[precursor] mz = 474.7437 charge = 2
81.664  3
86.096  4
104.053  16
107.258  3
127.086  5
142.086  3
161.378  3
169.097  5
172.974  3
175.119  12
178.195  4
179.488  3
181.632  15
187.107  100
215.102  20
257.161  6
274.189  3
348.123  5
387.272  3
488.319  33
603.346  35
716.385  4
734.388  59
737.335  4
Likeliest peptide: DVMDTIVR
How sure: 99%
PTMs: none
Elemental formula: C39H69N11O14S
Error: -1.9 ppm
Cleavages seen: 6 of 7
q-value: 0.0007
Precursor neutral mass: 947.473 Da
Order not shown by the fragments: D1-V2
Ions assigned:
187.11	a2
734.39	y6
603.35	y5
488.32	y4
215.10	b2
104.05	Imm-M
175.12	y1
257.16	y2-NH3
348.12	int(MDT)
86.10	Imm-L/I
387.27	y3
274.19	y2

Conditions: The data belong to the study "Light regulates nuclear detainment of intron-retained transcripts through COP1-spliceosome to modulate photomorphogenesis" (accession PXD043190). Sample species: Arabidopsis thaliana. The sample: genotype: DCS2 overexpression (YFP tag); treatment: immunoprecipitation bait DCS2 (YFP tag). Protease for the digest: trypsin. Mass spectrometer: Orbitrap Fusion. Fragmentation method: HCD.